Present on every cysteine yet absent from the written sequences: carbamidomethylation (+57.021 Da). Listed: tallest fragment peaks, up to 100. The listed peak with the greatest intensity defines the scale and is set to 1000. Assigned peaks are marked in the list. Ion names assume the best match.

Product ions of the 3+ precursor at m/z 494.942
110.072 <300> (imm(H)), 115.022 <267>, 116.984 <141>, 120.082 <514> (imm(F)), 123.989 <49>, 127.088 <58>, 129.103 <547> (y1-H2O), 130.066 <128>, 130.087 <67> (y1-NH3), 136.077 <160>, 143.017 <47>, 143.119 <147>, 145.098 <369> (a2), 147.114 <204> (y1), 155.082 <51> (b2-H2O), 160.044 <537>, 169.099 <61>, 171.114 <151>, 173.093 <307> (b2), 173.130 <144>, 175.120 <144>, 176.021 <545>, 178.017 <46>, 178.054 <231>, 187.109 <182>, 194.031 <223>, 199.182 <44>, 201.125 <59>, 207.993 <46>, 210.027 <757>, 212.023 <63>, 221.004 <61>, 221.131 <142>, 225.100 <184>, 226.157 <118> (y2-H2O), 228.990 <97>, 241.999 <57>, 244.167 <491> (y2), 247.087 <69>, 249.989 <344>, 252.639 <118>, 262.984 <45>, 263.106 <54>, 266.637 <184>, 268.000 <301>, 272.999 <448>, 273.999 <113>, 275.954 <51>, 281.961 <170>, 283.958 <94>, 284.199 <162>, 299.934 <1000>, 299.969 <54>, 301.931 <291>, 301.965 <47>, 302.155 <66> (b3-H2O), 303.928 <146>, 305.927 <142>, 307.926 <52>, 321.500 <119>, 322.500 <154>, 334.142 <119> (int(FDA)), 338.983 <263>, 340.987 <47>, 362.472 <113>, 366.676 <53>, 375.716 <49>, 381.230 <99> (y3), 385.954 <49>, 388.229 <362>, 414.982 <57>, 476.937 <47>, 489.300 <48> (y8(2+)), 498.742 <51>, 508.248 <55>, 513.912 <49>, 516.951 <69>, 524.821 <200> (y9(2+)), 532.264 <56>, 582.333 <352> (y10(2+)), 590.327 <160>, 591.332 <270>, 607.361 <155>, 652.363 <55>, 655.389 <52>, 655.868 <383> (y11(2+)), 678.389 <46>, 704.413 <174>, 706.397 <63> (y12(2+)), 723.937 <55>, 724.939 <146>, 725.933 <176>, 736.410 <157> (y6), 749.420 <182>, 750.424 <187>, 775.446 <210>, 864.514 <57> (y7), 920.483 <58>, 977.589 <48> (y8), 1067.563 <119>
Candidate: ATFDALKNQLHPK [0.99]
Molecular formula: C67H107N19O19; Theoretical neutral mass: 1481.7991 Da; Cleavages seen: 10 of 12; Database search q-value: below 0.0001; Observed mass: 1481.804 Da; Residues the ladder does not order: N8-L10

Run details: Proteins were digested with trypsin. Acquisition was done on Q Exactive.